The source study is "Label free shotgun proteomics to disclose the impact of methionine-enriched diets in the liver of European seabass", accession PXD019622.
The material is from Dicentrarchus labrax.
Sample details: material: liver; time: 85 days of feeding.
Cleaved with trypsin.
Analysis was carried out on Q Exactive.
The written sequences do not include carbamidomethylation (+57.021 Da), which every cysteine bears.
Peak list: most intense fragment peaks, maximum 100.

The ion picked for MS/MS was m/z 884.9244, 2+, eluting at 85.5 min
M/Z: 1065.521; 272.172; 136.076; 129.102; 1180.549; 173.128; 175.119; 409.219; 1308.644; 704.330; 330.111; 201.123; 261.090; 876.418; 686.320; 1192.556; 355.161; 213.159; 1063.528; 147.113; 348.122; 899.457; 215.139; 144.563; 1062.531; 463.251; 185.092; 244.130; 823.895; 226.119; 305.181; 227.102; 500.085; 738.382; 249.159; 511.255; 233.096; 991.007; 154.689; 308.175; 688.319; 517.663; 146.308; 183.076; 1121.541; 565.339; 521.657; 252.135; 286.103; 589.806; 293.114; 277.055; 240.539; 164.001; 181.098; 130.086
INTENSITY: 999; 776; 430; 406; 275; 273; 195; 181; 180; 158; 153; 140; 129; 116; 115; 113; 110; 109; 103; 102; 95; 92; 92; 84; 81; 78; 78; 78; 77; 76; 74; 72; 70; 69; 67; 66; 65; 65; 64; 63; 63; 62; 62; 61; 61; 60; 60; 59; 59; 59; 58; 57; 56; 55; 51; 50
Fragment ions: y1 +R = 175.119, y3 +FS = 409.219, y6 +TLD = 738.382, y9 +PTE = 1065.521, y10 +D = 1180.549, y11 +K = 1308.644, b2 +EM = 261.090, b3 +S = 348.122, b6 +LKD = 704.330, b3-H2O = 330.111, b6-H2O = 686.320, a2 = 233.096, precursor-NH3^2 = 876.418
Peptide matches:
- EMSLKDPTETLDFSR [99%]
Molecular formula: C75H121N19O28S
Calculated mass: 1767.8349 Da
Error: -0.4 ppm
Cleavages seen: 8 of 14
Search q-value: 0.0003
Source protein: Leucine rich pentatricopeptide repeat containing (lrpprc, A0A8C4NXJ6)
Residues: 745-759
Observed mass: 1767.834 Da
Stretches of unproven order: E1-M2, P7-E9, T10-D12, F13-S14